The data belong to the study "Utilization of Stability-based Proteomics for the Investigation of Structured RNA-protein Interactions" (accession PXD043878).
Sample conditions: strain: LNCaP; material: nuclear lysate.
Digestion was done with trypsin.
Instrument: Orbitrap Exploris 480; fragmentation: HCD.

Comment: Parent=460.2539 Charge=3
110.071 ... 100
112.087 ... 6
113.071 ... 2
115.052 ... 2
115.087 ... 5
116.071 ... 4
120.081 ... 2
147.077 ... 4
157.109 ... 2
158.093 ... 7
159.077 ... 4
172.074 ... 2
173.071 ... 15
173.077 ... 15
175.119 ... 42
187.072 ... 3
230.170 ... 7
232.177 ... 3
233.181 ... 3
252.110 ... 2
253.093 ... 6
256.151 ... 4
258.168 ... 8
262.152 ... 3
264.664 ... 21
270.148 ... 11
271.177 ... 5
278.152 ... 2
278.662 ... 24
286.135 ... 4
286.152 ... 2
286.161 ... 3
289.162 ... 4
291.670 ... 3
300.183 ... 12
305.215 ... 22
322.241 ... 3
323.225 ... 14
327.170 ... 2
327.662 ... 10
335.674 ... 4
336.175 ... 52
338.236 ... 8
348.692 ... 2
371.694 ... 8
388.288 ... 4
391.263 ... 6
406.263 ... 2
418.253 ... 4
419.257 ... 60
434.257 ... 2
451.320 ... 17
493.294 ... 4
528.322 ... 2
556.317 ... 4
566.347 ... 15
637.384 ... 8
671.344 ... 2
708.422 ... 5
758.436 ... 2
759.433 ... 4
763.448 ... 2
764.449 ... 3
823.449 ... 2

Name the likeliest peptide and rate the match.
[+304.2071]-NHDAADK[+304.2071] (confident)

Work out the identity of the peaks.
immonium H: 110.07
int. DA-CO: 159.08
int. DA: 187.07
int. HD: 253.09
b(2)-NH3^2+: 270.15
b(2)^2+: 278.66
cleaved tag: 305.22
b(3)-H2O^2+: 327.17
b(3)-NH3^2+: 327.66
b(3)^2+: 336.18
b(4)^2+: 371.69
a(1): 391.26
b(1): 419.26
y(1): 451.32
a(2): 528.32
b(2): 556.32
y(2): 566.35
y(3): 637.38
b(3): 671.34
y(4): 708.42
y(5): 823.45